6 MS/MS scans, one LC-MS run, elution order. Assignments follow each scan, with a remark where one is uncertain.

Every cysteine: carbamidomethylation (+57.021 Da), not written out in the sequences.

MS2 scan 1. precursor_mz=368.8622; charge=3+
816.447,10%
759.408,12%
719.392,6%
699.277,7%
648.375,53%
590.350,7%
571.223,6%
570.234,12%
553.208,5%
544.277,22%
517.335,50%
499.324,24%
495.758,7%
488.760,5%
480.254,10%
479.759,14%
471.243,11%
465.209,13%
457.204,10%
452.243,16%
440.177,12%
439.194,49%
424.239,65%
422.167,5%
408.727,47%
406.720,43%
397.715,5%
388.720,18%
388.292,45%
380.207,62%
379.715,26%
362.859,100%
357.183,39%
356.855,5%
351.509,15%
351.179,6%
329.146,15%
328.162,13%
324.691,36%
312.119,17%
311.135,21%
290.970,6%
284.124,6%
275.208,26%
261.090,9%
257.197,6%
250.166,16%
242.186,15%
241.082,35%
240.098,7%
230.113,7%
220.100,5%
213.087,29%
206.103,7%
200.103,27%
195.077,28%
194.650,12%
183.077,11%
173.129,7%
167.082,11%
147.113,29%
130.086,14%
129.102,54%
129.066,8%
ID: QEAQMELKK
Confidence: very high, 99%
Modifications: none
Calculated mass: 1103.5645 Da
Bonds covered: 8 of 8
Matched peaks:
* 129.102 = y1-H2O
* 130.086 = y1-NH3
* 147.113 = y1
* 194.650 = y3^2
* 200.103 = AQ internal
* 230.113 = a2
* 240.098 = b2-H2O
* 241.082 = b2-NH3
* 242.186 = LK internal
* 250.166 = y4-H2O^2
* 257.197 = y2-H2O
* 261.090 = ME internal
* 275.208 = y2
* 311.135 = b3-H2O
* 312.119 = b3-NH3
* 324.691 = y5^2
* 329.146 = b3
* 362.859 = precursor-H2O^3
* 379.715 = y6-H2O^2
* 380.207 = y6-NH3^2
* 388.292 = y3
* 388.720 = y6^2
* 424.239 = y7^2
* 439.194 = b4-H2O
* 440.177 = b4-NH3
* 457.204 = b4
* 479.759 = y8-H2O^2
* 488.760 = y8^2
* 499.324 = y4-H2O
* 517.335 = y4
* 570.234 = b5-H2O
* 571.223 = b5-NH3
* 648.375 = y5
* 699.277 = b6-H2O
* 759.408 = y6-NH3

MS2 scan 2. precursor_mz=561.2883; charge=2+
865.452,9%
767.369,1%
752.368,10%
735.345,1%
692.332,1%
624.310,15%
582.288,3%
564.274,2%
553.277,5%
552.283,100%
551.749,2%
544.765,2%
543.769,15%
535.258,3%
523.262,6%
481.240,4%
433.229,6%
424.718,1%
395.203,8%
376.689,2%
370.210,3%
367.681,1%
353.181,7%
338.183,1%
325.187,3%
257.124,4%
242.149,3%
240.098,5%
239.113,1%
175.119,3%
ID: QQLQTQGYR
Confidence: very high, 99%
Modifications: none
Calculated mass: 1120.5625 Da
Bonds covered: 7 of 8
Matched peaks:
* 175.119 = y1
* 239.113 = b2-H2O
* 240.098 = b2-NH3
* 242.149 = QL internal
* 257.124 = b2
* 338.183 = y2
* 353.181 = b3-NH3
* 367.681 = y6-H2O^2
* 370.210 = b3
* 376.689 = y6^2
* 395.203 = y3
* 424.718 = y7-NH3^2
* 433.229 = y7^2
* 481.240 = b4-NH3
* 523.262 = y4
* 552.283 = precursor-H2O^2
* 582.288 = b5-NH3
* 624.310 = y5
* 735.345 = y6-NH3
* 752.368 = y6
* 767.369 = b7-NH3
* 865.452 = y7

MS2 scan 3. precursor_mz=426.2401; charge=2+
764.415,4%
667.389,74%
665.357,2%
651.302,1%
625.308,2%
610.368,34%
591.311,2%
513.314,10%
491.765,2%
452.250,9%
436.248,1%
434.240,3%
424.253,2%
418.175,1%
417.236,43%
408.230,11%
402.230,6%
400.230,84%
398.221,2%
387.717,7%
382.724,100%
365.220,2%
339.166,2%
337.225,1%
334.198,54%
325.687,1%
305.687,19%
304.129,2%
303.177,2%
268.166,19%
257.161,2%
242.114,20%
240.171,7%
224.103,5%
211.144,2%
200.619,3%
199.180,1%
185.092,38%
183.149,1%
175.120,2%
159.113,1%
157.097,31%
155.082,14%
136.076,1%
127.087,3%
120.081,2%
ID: SPGPLPGAR
Confidence: very high, 99%
Modifications: none
Calculated mass: 850.4661 Da
Bonds covered: 7 of 8
Matched peaks:
* 127.087 = PG-CO internal
* 155.082 = PG internal
* 157.097 = a2
* 175.120 = y1
* 183.149 = PL-CO internal
* 185.092 = b2
* 200.619 = y4^2
* 211.144 = PL internal
* 224.103 = b3-H2O
* 242.114 = b3
* 257.161 = y5^2
* 268.166 = GPL internal
* 303.177 = y3
* 305.687 = y6^2
* 325.687 = y7-NH3^2
* 334.198 = y7^2
* 339.166 = b4
* 365.220 = PGPL internal
* 382.724 = y8^2
* 400.230 = y4
* 417.236 = precursor-H2O^2
* 424.253 = a5
* 434.240 = b5-H2O
* 452.250 = b5
* 513.314 = y5
* 610.368 = y6
* 667.389 = y7

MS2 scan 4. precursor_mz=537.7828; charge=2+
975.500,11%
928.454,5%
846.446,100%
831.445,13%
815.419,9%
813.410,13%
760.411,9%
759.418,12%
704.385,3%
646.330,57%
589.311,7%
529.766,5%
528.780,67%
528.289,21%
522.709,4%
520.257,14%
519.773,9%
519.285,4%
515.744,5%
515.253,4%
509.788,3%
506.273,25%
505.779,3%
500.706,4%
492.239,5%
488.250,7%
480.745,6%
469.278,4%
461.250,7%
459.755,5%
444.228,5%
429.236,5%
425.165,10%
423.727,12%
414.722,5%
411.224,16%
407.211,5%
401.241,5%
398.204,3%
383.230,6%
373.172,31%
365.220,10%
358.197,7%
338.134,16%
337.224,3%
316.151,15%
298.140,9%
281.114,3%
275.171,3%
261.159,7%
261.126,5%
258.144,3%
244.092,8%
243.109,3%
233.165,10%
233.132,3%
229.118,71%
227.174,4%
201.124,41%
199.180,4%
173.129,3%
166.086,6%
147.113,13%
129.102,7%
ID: VESIGQWQK
Confidence: very high, 99%
Modifications: none
Calculated mass: 1073.5506 Da
Bonds covered: 8 of 8
Matched peaks:
* 129.102 = y1-H2O
* 147.113 = y1
* 201.124 = a2
* 229.118 = b2
* 258.144 = y2-NH3
* 275.171 = y2
* 298.140 = b3-H2O
* 316.151 = b3
* 401.241 = a4
* 411.224 = b4-H2O
* 414.722 = y7-H2O^2
* 423.727 = y7^2
* 429.236 = b4
* 444.228 = y3-NH3
* 461.250 = y3
* 488.250 = y8^2
* 528.780 = precursor-H2O^2
* 589.311 = y4
* 646.330 = y5
* 759.418 = y6
* 846.446 = y7
* 928.454 = b8

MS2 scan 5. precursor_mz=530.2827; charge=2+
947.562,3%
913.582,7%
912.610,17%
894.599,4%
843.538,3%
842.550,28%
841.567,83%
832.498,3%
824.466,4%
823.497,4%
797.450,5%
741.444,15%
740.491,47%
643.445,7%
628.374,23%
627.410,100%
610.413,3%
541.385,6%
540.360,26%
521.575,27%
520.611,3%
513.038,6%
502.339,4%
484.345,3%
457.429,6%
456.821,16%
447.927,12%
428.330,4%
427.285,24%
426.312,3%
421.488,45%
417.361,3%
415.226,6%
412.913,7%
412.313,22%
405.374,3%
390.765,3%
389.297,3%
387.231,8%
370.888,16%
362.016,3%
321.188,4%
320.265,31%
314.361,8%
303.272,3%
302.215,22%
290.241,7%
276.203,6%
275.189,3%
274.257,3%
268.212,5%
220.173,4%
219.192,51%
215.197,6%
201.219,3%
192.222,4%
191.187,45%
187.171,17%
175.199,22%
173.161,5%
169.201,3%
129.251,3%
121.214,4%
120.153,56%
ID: FATLSLHDR
Confidence: low, 60%
Could also be: other, low, 40%
Matched peaks:
* 415.226 = b4-H2O

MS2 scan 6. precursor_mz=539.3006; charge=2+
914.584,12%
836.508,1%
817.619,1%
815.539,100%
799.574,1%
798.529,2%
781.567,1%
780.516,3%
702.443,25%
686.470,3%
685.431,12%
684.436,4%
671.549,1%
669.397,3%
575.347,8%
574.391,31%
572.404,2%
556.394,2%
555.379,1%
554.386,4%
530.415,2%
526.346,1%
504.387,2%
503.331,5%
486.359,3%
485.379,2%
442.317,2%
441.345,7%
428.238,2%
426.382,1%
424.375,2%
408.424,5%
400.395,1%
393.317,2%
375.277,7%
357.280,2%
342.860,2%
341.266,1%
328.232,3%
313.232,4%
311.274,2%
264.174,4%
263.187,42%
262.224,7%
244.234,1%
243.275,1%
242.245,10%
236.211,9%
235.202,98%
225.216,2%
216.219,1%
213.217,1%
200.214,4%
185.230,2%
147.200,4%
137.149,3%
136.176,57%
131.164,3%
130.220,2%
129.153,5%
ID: YVLQAQIDK
Confidence: low, 60%
Could also be: other, low, 40%
Matched peaks: no ion series assigned

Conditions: Sample details: run type: standard. Fragment ions were generated by HCD. Material: synthetic peptides.